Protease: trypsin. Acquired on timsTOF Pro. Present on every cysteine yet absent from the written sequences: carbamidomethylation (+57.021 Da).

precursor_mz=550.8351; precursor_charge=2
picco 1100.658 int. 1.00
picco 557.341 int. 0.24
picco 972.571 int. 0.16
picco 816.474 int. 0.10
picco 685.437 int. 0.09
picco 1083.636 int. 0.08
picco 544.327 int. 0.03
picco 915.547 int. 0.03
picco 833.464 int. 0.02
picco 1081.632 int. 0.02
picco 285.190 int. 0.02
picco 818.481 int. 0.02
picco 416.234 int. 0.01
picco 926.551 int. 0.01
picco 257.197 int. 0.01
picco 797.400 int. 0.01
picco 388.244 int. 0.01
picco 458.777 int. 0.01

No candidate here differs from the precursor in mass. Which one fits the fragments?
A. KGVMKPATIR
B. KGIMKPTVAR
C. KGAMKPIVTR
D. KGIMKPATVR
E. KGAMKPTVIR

Answer A: KGVMKPATIR. Matching b and y ions: 9 for A, 3 for B, 3 for C, 3 for D and 3 for E.

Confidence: near certain, 99%
Ions assigned: [(557.341, "y5"), (685.437, "y6"), (816.474, "y7"), (915.547, "y8"), (972.571, "y9"), (285.190, "b3"), (416.234, "b4"), (544.327, "b5"), (926.551, "b9"), (257.197, "a3"), (1100.658, "p")]